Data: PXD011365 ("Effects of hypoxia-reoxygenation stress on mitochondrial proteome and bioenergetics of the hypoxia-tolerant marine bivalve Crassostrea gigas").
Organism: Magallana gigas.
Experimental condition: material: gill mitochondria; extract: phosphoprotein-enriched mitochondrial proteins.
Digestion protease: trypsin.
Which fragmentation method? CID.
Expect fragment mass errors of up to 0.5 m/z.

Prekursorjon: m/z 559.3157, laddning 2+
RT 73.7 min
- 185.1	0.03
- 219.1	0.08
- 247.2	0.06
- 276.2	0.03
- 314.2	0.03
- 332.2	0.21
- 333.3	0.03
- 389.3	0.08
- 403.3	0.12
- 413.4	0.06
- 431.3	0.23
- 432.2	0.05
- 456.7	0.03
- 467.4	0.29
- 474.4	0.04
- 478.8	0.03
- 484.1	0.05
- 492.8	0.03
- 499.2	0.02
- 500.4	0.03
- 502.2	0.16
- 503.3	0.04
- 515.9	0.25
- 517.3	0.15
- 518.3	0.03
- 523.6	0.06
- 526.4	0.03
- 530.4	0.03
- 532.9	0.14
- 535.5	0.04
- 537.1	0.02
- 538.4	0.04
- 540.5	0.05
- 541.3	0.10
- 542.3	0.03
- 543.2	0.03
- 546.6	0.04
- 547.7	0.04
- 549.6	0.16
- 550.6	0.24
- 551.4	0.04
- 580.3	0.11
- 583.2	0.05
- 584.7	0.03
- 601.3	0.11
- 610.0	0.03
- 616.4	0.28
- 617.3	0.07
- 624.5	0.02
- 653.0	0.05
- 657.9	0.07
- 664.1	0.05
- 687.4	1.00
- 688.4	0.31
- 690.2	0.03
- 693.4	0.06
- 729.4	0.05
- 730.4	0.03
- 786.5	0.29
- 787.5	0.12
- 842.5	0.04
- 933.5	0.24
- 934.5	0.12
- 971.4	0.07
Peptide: SPFVAVQLEK (very high)
Mods: none
Theoretical neutral mass: 1116.6179 Da
Precursor error: -1.0 ppm
Explained intensity: 72%
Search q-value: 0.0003
Protein match: LIM domain and actin-binding protein 1 (CGI_10012729, K1QT91)
Organism: Magallana gigas
Ions assigned: 687.4 y6, 688.4 y6 iso1, 786.5 y7, 467.4 y8++, 616.4 y5, 515.9 y9++, 933.5 y8, 550.6 precursor-H2O++, 431.3 b4, 332.2 b3, 502.2 b5, 517.3 y4, 787.5 y7 iso1, 403.3 a4, 934.5 y8 iso1, 601.3 b6, 389.3 y3, 617.3 y5 iso1, 432.2 b4 iso1, 729.4 b7, 842.5 b8, 503.3 b5 iso1, 500.4 y4-NH3, 314.2 b3-H2O, 730.4 b7 iso1, 185.1 b2, 518.3 y4 iso1, 276.2 y2